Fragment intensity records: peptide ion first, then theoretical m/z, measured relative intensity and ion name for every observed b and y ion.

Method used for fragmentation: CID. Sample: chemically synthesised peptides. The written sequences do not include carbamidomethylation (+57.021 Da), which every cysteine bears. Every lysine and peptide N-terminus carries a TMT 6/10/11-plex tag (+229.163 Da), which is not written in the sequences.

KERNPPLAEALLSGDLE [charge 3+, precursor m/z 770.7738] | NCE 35
261.1445 38 y2
493.8110 38 b4(2+)
520.2249 38 y5
633.3090 38 y6
647.4058 57 b7(2+)
682.9244 38 b8(2+)
716.4707 19 b2
746.3931 19 y7
747.4457 94 b9(2+)
782.9642 207 b10(2+)
839.5062 415 b11(2+)
896.0483 358 b12(2+)
939.5643 113 b13(2+)
968.0750 94 b14(2+)
1017.5099 19 y10
1025.5885 999 b15(2+)
1082.1305 132 b16(2+)

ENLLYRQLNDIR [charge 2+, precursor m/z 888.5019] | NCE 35
288.2030 310 y2
359.2128 10 b1
473.2557 10 b2
586.3398 10 b3
699.4238 20 b4
709.3992 160 y11(2+)
744.9041 80 b10(2+)
758.4155 20 y6
801.4460 30 b11(2+)
862.4872 20 b5
1018.5883 20 b6
1373.7739 20 b9
1488.8008 999 b10
1601.8849 40 b11

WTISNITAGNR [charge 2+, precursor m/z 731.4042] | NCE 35
289.1619 16 y2
346.1833 16 y3
416.2495 359 b1
417.2205 140 y4
473.2592 109 y9(2+)
517.2972 312 b2
518.2681 172 y5
630.3813 265 b3
631.3522 187 y6
745.3951 109 y7
831.4562 312 b5
832.4272 609 y8
944.5403 343 b6
945.5112 484 y9
1045.5880 219 b7
1046.5588 999 y10
1116.6251 94 b8
1173.6465 109 b9
1287.6895 265 b10

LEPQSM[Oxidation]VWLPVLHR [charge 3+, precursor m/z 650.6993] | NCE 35
311.1952 90 y5(2+)
312.1779 30 y2
343.2543 20 b1
367.7372 40 y6(2+)
425.2619 80 y3
460.7769 60 y7(2+)
472.2969 150 b2
510.3111 40 y8(2+)
524.3303 30 y4
569.3496 20 b3
583.8288 60 y9(2+)
621.3831 999 y5
627.3448 70 y10(2+)
697.4082 160 b4
734.4672 230 y6
739.9005 60 y12(2+)
784.4402 60 b5
804.4218 10 y13(2+)
888.4894 50 b13(2+)
920.5465 280 y7
931.4756 130 b6
1019.6149 60 y8
1030.5441 240 b7
1216.6234 30 b8
1329.7074 40 b9

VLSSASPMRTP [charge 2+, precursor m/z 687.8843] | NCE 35
301.1600 160 y5(2+)
329.2386 340 b1
373.2194 20 y3
380.1945 120 y7(2+)
442.3227 230 b2
504.2599 10 y4
523.7686 10 y10(2+)
529.3547 140 b3
579.8287 999 b9(2+)
601.3126 280 y5
616.3867 609 b4
630.3526 539 b10(2+)
759.3818 100 y7
774.4559 460 b6
846.4138 160 y8
933.4459 350 y9
1002.5491 130 b8
1046.5299 509 y10

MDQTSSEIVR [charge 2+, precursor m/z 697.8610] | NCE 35
274.1874 20 y2
361.2107 140 b1
387.2714 280 y3
476.2376 999 b2
516.3140 30 y4
603.3461 50 y5
604.2962 140 b3
690.3781 70 y6
705.3439 70 b4
791.4258 120 y7
792.3759 140 b5
879.4080 60 b6
919.4843 789 y8
1008.4506 539 b7
1034.5112 260 y9
1121.5345 280 b8
1220.6030 260 b9

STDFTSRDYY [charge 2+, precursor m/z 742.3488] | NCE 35
317.2022 30 b1
345.1445 20 y2
418.2499 40 b2
512.7667 130 b7(2+)
533.2769 839 b3
570.2802 999 b8(2+)
616.2725 20 y4
651.8118 230 b9(2+)
680.3453 90 b4
703.3046 40 y5
781.3929 90 b5
804.3522 40 y6
868.4250 40 b6
951.4207 679 y7
1066.4476 30 y8
1167.4952 50 y9

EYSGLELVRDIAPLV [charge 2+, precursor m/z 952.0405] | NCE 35
328.2231 37 y3
359.2128 148 b1
399.2602 37 y4
498.3160 19 y9(2+)
512.3442 19 y5
522.2761 92 b2
562.8373 37 y10(2+)
609.3082 74 b3
619.3793 37 y11(2+)
638.8586 148 b9(2+)
647.8901 92 y12(2+)
666.3297 92 b4
691.4061 55 y13(2+)
696.3721 962 b10(2+)
752.9141 278 b11(2+)
779.4137 222 b5
783.4723 166 y7
788.4326 999 b12(2+)
836.9590 333 b13(2+)
882.5407 111 y8
893.5010 851 b14(2+)
908.4563 481 b6
995.6248 222 y9
1021.5403 148 b7
1120.6088 130 b8
1124.6674 111 y10
1237.7515 19 y11
1276.7098 55 b9
1294.7729 166 y12
1381.8049 222 y13
1391.7368 92 b10
1504.8209 111 b11
1544.8683 148 y14
1575.8580 333 b12

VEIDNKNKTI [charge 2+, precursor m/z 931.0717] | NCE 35
329.2386 100 b1
458.2812 250 b2
531.3578 60 y5(2+)
571.3653 110 b3
579.3502 80 b6(2+)
588.3793 909 y6(2+)
590.4075 80 y3
636.3716 40 b7(2+)
645.8927 50 y7(2+)
686.3922 999 b4
702.4348 200 y8(2+)
704.4504 120 y4
766.9561 200 y9(2+)
800.4351 190 b5
815.0005 500 b8(2+)
865.5244 500 b9(2+)
1061.7083 100 y5
1157.6930 120 b6
1175.7512 919 y6
1271.7360 80 b7
1290.7782 200 y7
1403.8622 150 y8
1532.9048 160 y9

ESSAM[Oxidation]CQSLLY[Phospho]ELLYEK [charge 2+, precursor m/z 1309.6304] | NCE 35
376.2757 310 y1
446.2448 130 b2
505.3183 490 y2
533.2769 130 b3
604.3140 350 b4
668.3817 999 y3
690.3567 40 y8(2+)
746.8987 60 y9(2+)
751.3494 230 b5
781.4657 599 y4
790.4147 60 y10(2+)
854.4440 90 y11(2+)
894.5498 679 y5
911.3800 230 b6
934.4594 90 y12(2+)
1007.9771 110 y13(2+)
1023.5924 500 y6
1039.4386 559 b7
1043.4956 130 y14(2+)
1087.0116 190 y15(2+)
1126.4706 360 b8
1130.5276 130 y16(2+)
1239.5547 609 b9
1266.6221 949 y7
1352.6388 310 b10
1379.7061 509 y8
1492.7902 509 y9
1579.8221 529 y10
1595.6685 190 b11
1707.8807 120 y11
1724.7111 160 b12
1837.7950 180 b13
1867.9114 80 y12
1950.8792 529 b14

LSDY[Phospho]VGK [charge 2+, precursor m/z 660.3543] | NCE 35
343.2543 370 b1
376.2757 330 y1
430.2863 140 b2
433.2972 300 y2
445.7148 20 y5(2+)
489.2308 140 y6(2+)
532.3656 210 y3
545.3132 999 b3
775.3953 849 y4
788.3429 120 b4
887.4113 140 b5
890.4222 230 y5
944.4328 180 b6
977.4542 649 y6

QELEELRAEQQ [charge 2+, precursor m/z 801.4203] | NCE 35
275.1350 10 y2
358.2288 230 b1
475.2147 20 y4
487.2714 400 b2
558.2882 20 y9(2+)
564.3165 330 b7(2+)
599.8351 80 b8(2+)
600.3555 260 b3
631.3158 110 y5
664.3564 899 b9(2+)
728.3857 999 b10(2+)
729.3980 689 b4
744.3999 749 y6
858.4406 899 b5
873.4424 300 y7
971.5247 210 b6
1002.4850 200 y8
1115.5691 370 y9
1127.6259 50 b7
1198.6630 20 b8
1244.6117 250 y10
1327.7056 70 b9
1455.7640 40 b10